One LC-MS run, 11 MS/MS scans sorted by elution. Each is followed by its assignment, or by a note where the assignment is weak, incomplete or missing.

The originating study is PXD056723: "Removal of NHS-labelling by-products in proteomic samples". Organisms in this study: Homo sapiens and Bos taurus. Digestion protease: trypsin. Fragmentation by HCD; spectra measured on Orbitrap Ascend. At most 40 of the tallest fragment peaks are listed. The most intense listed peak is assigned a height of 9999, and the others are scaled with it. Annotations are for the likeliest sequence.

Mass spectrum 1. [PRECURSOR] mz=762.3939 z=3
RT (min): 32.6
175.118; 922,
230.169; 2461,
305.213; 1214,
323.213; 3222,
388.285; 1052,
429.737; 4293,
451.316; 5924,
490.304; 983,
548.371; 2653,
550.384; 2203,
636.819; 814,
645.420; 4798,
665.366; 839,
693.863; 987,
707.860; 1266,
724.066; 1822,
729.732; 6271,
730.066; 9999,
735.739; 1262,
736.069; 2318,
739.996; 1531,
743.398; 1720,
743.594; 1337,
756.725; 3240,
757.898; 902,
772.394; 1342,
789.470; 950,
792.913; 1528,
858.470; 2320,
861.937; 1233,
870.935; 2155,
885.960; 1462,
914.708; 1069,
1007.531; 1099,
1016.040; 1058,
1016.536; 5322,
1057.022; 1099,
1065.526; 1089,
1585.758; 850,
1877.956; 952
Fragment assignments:
ion	m/z
intact tag	305.213
y3++	323.213
b6-H3PO4++	429.737
y1	451.316
y2	548.371
y3	645.420
y11++	665.366
precursor-H3PO4+++	729.732
precursor-H3PO4+++ isotope	730.066
precursor-NH3+++	756.725
y5	789.470
b6-H3PO4	858.470
Leading candidate: [TMTpro]-SRSPGS[Phospho]PVGEGTGSPPK[TMTpro] (75%); alternatively [TMTpro]-SRS[Phospho]PGSPVGEGTGSPPK[TMTpro] (10%)
These differ only in where the modification sits.
Precursor neutral mass: 2284.160 Da

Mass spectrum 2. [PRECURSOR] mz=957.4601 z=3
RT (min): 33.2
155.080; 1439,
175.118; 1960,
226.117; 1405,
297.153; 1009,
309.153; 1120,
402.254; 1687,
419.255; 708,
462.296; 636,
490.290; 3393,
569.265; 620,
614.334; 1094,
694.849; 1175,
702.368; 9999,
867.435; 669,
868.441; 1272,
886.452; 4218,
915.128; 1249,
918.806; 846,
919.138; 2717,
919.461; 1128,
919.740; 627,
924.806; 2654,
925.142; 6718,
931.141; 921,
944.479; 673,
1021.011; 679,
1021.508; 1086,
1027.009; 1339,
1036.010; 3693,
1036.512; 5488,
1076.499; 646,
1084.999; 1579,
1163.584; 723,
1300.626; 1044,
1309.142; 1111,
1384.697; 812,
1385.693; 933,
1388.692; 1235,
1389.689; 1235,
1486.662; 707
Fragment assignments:
ion	m/z
int(PG)	155.080
y1	175.118
int(QP)	226.117
int(PAQ)	297.153
y3	402.254
b2	419.255
a3	462.296
b3	490.290
y5	614.334
y14-H3PO4++	694.849
b5	702.368
y8-H3PO4	867.435
b7-H2O	868.441
b7	886.452
y22-H3PO4++	1036.010
y22-H3PO4++ isotope	1036.512
y22++	1084.999
y11-H3PO4	1163.584
b13	1384.697
b13 isotope	1385.693
y14-H3PO4	1388.692
y14-H3PO4 isotope	1389.689
y14	1486.662
Leading candidate: [TMTpro]-GGAPDPSPGATATPGAPAQPSS[Phospho]PDARR (65%); alternatively [TMTpro]-GGAPDPSPGATATPGAPAQPS[Phospho]SPDARR (25%)
These differ only in where the modification sits.
Precursor neutral mass: 2869.358 Da

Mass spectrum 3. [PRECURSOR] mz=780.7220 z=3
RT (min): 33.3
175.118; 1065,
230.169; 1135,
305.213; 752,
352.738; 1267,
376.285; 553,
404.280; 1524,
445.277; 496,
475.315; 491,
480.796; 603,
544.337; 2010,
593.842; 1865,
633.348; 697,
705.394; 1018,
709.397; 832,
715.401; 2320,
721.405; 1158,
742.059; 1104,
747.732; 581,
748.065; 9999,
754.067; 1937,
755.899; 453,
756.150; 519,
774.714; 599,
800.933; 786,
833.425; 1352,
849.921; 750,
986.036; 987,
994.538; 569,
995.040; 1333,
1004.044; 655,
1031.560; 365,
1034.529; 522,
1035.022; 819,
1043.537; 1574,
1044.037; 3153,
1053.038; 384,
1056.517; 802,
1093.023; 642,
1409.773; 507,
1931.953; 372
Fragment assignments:
ion	m/z
y1	175.118
intact tag	305.213
a1	376.285
b1	404.280
y5++	445.277
y6++	480.796
y8++	593.842
b3	633.348
y11-H3PO4++	705.394
precursor-H3PO4+++	748.065
b5	833.425
b8-H3PO4	1056.517
y11-H3PO4	1409.773
Leading candidate: [TMTpro]-VNDAEPGS[Phospho]PEAPQGK[TMTpro]R (90%)
Chemical formula: C84[13C]14H161N24[15N]4O35P
Share of listed intensity explained: 44%
Cleavages seen: 7 of 15
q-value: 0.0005
Precursor neutral mass: 2339.144 Da

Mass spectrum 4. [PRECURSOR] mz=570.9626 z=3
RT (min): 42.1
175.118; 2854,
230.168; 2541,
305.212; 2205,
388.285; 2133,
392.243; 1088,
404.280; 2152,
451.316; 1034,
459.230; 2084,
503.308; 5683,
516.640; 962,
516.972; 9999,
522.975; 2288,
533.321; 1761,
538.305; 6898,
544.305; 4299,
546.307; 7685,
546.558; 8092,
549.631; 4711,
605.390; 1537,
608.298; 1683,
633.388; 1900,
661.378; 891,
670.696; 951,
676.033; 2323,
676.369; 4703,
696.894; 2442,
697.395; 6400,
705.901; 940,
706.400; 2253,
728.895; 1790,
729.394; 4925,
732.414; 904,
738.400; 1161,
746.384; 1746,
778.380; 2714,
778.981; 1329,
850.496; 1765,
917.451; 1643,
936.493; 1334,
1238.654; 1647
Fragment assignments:
ion	m/z
intact tag	305.212
b1	392.243
y1	451.316
y6++	503.308
precursor-H3PO4+++	538.305
y3	605.390
b3-H3PO4	608.298
Leading candidate: [TMTpro]-SM[Oxidation]S[Phospho]PFRGPK[TMTpro] (95%)
Chemical formula: C60[13C]14H122N15[15N]4O22PS
Share of listed intensity explained: 17%
Cleavages seen: 4 of 8
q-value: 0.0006
Precursor neutral mass: 1709.866 Da

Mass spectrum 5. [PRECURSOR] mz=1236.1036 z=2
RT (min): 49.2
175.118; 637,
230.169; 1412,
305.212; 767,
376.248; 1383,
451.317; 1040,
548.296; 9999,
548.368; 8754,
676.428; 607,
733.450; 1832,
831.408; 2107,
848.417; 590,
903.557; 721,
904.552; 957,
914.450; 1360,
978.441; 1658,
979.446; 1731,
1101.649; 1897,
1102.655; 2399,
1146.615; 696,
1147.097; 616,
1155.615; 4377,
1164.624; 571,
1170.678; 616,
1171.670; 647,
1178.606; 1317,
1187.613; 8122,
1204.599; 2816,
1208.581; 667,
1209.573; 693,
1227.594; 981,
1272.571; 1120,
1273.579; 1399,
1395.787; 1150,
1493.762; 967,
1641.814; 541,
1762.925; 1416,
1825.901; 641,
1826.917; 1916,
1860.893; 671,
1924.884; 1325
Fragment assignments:
ion	m/z
intact tag	305.212
b1	376.248
y1	451.317
b3	548.296
y2	548.368
y3	676.428
y4	733.450
b6	831.408
y6	903.557
b7-CH4SO	914.450
b7	978.441
b7 isotope	979.446
y8	1101.649
y8 isotope	1102.655
y9-H3PO4	1170.678
precursor-NH3++	1227.594
b10-H3PO4	1272.571
b10-H3PO4 isotope	1273.579
y11-H3PO4	1395.787
y11	1493.762
Leading candidate: [TMTpro]-AGDPGEM[Oxidation]PQS[Phospho]PTGLGQPK[TMTpro] (99%)
Chemical formula: C90[13C]14H170N23[15N]4O37PS
Share of listed intensity explained: 58%
Cleavages seen: 10 of 17
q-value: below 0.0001
Precursor neutral mass: 2470.193 Da

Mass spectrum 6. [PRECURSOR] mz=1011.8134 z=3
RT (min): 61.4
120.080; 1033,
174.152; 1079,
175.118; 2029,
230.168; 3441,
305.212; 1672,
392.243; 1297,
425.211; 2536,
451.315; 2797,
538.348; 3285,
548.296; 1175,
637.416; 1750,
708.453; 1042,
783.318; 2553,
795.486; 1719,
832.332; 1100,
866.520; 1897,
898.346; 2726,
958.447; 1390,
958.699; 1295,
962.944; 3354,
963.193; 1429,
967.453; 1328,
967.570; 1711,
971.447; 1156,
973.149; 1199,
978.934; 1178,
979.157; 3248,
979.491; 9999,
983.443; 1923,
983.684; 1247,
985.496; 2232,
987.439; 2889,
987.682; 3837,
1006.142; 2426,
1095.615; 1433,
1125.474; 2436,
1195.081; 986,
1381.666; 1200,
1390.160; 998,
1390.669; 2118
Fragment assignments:
ion	m/z
imm F	120.080
intact tag	305.212
b1	392.243
y1	451.315
y2	538.348
b3-H3PO4	548.296
y3	637.416
y4	708.453
y5	795.486
b5	832.332
y6	866.520
y7	967.570
precursor-H3PO4+++	979.157
precursor-H3PO4+++ isotope	979.491
precursor-NH3+++	1006.142
y8	1095.615
Leading candidate: [TMTpro]-SSS[Phospho]ADFGTFNTSQSHQTASAVSK[TMTpro] (60%); alternatively [TMTpro]-SS[Phospho]SADFGTFNTSQSHQTASAVSK[TMTpro] (35%)
These differ only in where the modification sits.
Precursor neutral mass: 3032.418 Da

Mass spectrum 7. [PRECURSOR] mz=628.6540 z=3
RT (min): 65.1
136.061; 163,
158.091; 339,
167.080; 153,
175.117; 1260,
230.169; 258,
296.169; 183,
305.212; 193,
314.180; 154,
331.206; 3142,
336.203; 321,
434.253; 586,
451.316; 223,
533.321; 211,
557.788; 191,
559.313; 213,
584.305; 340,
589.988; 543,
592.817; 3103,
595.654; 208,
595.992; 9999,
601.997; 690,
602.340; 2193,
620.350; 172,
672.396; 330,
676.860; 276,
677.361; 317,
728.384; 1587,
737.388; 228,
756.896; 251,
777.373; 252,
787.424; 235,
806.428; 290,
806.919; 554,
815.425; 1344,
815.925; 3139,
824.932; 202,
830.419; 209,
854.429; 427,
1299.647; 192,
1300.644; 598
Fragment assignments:
ion	m/z
y1-NH3	158.091
y1	175.117
intact tag	305.212
y3-NH3	314.180
y3	331.206
b1	434.253
b2	533.321
b8-H3PO4++	557.788
y5	559.313
y11-NH3++	584.305
y11++	592.817
precursor-H3PO4+++	595.992
b3-H3PO4	602.340
y6	672.396
y13-H3PO4++	676.860
y13-H3PO4++ isotope	677.361
b11-H3PO4++	728.384
b12-H3PO4++	756.896
b11++	777.373
y7	787.424
b13-H3PO4++	806.428
Leading candidate: [TMTpro]-EVS[Phospho]PGSRDILDGVR (95%); alternatively [TMTpro]-EVSPGS[Phospho]RDILDGVR (5%)
These differ only in where the modification sits.
Chemical formula: C70[13C]7H132N21[15N]2O29P
Share of listed intensity explained: 72%
Cleavages seen: 8 of 13
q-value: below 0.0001
Precursor neutral mass: 1882.940 Da

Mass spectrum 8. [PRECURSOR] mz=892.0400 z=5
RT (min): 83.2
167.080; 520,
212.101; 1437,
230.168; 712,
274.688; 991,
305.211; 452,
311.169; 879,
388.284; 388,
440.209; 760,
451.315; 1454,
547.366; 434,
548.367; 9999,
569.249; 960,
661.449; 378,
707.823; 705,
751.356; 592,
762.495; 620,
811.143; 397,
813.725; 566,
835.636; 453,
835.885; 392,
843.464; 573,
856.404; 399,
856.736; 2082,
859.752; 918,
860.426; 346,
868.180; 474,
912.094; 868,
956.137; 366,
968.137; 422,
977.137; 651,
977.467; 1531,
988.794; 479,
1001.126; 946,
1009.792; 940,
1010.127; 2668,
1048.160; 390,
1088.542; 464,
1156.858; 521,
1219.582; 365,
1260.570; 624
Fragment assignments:
ion	m/z
int(PN)	212.101
y2++	274.688
intact tag	305.211
int(VPN)	311.169
int(PNVE)	440.209
y1	451.315
y2	548.367
int(PNVEE)	569.249
y3	661.449
b9++	707.823
y4	762.495
b16+++	856.404
b20+++	1009.792
b20+++ isotope	1010.127
b13++	1088.542
b15++	1219.582
Leading candidate: [TMTpro]-GHREEEQEDLTK[TMTpro]DM[Oxidation]DEPS[Phospho]PVPNVEEVTLPK[TMTpro] (90%)
Chemical formula: C169[13C]21H307N42[15N]6O69PS
Share of listed intensity explained: 60%
Cleavages seen: 9 of 29
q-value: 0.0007
Precursor neutral mass: 4455.164 Da

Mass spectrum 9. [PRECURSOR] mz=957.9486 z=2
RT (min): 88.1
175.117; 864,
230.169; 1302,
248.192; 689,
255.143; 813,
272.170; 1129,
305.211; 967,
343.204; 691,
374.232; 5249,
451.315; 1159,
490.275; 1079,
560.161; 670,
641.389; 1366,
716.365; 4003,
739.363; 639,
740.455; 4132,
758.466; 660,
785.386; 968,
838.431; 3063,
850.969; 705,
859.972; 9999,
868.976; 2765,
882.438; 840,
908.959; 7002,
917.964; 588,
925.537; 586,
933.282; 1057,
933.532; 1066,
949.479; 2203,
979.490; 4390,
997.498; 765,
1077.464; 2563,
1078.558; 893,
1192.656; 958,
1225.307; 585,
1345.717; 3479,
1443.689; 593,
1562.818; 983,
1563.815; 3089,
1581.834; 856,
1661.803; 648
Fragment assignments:
ion	m/z
y1	175.117
y2-NH3	255.143
y2	272.170
intact tag	305.211
y3	343.204
y4	490.275
b4-H3PO4	641.389
y6	716.365
b4	739.363
b5-H3PO4	740.455
y7-H3PO4	785.386
b5	838.431
y8-H3PO4	882.438
precursor-H3PO4++	908.959
y9-H3PO4	979.490
y9	1077.464
y10-H3PO4	1078.558
y13-H3PO4	1345.717
y13	1443.689
Leading candidate: [TMTpro]-S[Phospho]PGLVPPS[Phospho]PEFAPR (99%)
Chemical formula: C75[13C]7H130N18[15N]2O28P2
Share of listed intensity explained: 52%
Cleavages seen: 8 of 13
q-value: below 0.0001
Precursor neutral mass: 1913.883 Da

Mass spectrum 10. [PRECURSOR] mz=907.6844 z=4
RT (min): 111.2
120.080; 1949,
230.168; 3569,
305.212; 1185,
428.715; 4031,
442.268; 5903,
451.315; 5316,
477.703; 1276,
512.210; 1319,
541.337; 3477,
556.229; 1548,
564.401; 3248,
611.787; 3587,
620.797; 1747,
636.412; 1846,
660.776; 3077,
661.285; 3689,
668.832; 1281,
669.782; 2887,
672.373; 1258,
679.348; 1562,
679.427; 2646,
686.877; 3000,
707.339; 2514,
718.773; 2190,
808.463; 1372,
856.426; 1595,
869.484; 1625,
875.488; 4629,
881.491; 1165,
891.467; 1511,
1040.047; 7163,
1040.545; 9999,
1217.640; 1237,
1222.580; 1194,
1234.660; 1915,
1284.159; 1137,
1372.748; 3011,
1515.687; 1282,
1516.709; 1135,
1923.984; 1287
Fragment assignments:
ion	m/z
intact tag	305.212
b5-H3PO4++	428.715
b1	442.268
y1	451.315
b5++	477.703
b6-H3PO4++	512.210
b2	541.337
y2	564.401
b9-H3PO4++	669.782
b3	672.373
y3	679.427
y10++	686.877
b9++	718.773
y4	808.463
b5-H3PO4	856.426
y14++	891.467
y17++	1040.047
y17++ isotope	1040.545
y10	1372.748
Leading candidate: [TMTpro]-HVMS[Phospho]DS[Phospho]SLDLPTVSGQHPPAADIEDLK[TMTpro] (80%); alternatively [TMTpro]-HVMS[Phospho]DSS[Phospho]LDLPTVSGQHPPAADIEDLK[TMTpro] (15%)
These differ only in where the modification sits.
Precursor neutral mass: 3626.708 Da

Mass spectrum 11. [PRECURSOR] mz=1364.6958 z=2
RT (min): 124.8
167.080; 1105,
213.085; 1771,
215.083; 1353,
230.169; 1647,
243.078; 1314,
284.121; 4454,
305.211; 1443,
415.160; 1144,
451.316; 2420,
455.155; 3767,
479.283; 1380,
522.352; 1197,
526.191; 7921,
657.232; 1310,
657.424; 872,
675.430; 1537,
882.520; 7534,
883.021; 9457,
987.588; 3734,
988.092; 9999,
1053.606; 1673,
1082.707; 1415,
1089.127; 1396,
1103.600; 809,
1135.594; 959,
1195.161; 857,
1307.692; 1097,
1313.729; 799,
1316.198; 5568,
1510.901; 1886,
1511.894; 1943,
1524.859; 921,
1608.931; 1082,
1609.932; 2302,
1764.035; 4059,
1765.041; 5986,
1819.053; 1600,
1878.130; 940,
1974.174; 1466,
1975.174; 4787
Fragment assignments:
ion	m/z
b2-H3PO4	243.078
int(PDA)	284.121
intact tag	305.211
int(MPDA)	415.160
y1	451.316
b4-H3PO4	455.155
y2	522.352
b5-H3PO4	526.191
b6-H3PO4	657.232
int(ELK[TMTpro]-H2O)	657.424
int(ELK[TMTpro])	675.430
y11++	882.520
y11++ isotope	883.021
y13++	987.588
y4	1082.707
y8	1510.901
y8 isotope	1511.894
y11	1764.035
y11 isotope	1765.041
y13	1974.174
Leading candidate: [Acetyl]-S[Phospho]MPDAMPLPGVGEELK[TMTpro]QAK[TMTpro] (99%)
Chemical formula: C104[13C]14H197N24[15N]4O38PS2
Share of listed intensity explained: 61%
Cleavages seen: 6 of 18
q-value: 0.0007
Precursor neutral mass: 2727.377 Da